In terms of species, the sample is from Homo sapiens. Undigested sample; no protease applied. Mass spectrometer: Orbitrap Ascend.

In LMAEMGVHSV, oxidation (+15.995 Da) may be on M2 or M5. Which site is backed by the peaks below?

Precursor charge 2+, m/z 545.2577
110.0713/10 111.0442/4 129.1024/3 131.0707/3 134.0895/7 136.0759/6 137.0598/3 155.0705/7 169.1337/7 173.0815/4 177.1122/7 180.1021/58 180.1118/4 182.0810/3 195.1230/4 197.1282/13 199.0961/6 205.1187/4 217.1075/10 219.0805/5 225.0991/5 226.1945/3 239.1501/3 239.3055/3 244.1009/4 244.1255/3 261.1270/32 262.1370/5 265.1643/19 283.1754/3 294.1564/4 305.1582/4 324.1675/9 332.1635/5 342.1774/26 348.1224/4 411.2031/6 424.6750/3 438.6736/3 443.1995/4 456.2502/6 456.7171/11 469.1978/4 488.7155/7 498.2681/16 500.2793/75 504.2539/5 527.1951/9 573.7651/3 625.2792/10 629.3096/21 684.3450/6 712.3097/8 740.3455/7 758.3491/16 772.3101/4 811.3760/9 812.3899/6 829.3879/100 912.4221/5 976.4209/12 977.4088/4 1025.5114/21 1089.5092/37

With the modification at M2, the peptide reads LM(+15.99)AEMGVHSV. Agreement with b2+ at 261.1270, y6+ at 629.3096 and y8+ at 829.3879 is found for M2 but not for M5.

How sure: 99%
Annotated peaks: 829.3879 -> y8+ | 1089.5092 -> precursor+ | 261.1270 -> b2+ | 342.1774 -> y3+ | 629.3096 -> y6+ | 498.2681 -> y5+ | 758.3491 -> y7+ | 197.1282 -> b2-CH4SO+ | 976.4209 -> y9+ | 456.7171 -> y9-CH4SO++ | 110.0713 -> imm. H | 324.1675 -> y3-H2O+ | 811.3760 -> y8-H2O+ | 488.7155 -> y9++ | 740.3455 -> y7-H2O+ | 912.4221 -> y9-CH4SO+ | 332.1635 -> b3+ | 348.1224 -> M(+15.99)AE internal | 443.1995 -> b8++ | 205.1187 -> y2+ | 294.1564 -> GVH internal